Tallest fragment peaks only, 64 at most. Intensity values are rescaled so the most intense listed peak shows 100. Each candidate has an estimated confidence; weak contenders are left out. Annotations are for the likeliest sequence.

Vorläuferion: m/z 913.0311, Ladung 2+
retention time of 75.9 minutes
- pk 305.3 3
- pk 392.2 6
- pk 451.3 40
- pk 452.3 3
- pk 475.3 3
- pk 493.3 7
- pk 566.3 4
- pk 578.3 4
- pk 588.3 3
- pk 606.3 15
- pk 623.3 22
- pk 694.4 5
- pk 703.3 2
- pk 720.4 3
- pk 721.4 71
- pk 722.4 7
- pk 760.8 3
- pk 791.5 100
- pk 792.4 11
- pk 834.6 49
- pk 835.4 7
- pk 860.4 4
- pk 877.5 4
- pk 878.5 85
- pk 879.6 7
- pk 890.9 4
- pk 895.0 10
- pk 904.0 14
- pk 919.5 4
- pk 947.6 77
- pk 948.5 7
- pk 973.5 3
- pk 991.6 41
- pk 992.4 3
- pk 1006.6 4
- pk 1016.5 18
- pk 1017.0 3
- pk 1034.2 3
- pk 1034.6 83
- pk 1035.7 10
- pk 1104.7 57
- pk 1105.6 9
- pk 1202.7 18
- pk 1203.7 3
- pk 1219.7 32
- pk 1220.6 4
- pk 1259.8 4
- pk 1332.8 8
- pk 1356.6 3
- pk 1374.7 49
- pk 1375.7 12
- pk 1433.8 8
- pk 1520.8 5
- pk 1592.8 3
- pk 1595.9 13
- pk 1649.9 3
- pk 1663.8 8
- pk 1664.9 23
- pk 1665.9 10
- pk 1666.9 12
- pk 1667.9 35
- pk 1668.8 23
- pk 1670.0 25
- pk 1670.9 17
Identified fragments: 451.3 is y1 +K[TMTpro], 566.3 is y2 +D, 623.3 is y3 +G, 694.4 is y4 +A, 791.5 is y5 +P, 878.5 is y6 +S, 991.6 is y7 +L, 1104.7 is y8 +I, 1219.7 is y9 +D, 1332.8 is y10 +I, 1433.8 is y11 +T, 392.2 is b1 +[TMTpro]-S, 493.3 is b2 +T, 606.3 is b3 +I, 721.4 is b4 +D, 834.6 is b5 +I, 947.6 is b6 +L, 1034.6 is b7 +S, 1202.7 is b9 +PA, 1259.8 is b10 +G, 1374.7 is b11 +D, 860.4 is y6-H2O, 973.5 is y7-H2O, 475.3 is b2-H2O, 588.3 is b3-H2O, 703.3 is b4-H2O, 1016.5 is b7-H2O, 1356.6 is b11-H2O, 578.3 is a3, 919.5 is a6, 1006.6 is a7, 904.0 is prec-H2O²⁺, 452.3 is y1 iso1, 722.4 is b4 iso1, 792.4 is y5 iso1, 835.4 is b5 iso1, 879.6 is y6 iso1, 948.5 is b6 iso1, 992.4 is y7 iso1, 1035.7 is b7 iso1, 1105.6 is y8 iso1, 1203.7 is b9 iso1, 1220.6 is y9 iso1, 1375.7 is b11 iso1
Proposed peptide: [TMTpro]-STIDILSPAGDK[TMTpro], 0.99
Modified residues: a TMTpro tag on the N-terminus and a TMTpro tag on K12 | Molecular formula: C68[13C]14H139N15[15N]4O26 | Calculated mass: 1824.0490 Da | Mass error: -0.7 ppm | Intensity explained: 82% | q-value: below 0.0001 | Source protein: Large ribosomal subunit protein uL4 (rplD, A0ABY3WH84) | Residues the ladder does not order: none

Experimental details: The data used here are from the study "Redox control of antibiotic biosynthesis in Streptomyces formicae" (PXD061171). Sampled organism(s): Streptomyces formicae. Sample details: material: whole-cell biomass; medium: SFM agar; time: 5 days growth. Proteolysis: trypsin. These are CID spectra acquired on Orbitrap Eclipse. Fragment tolerance: 0.5 m/z.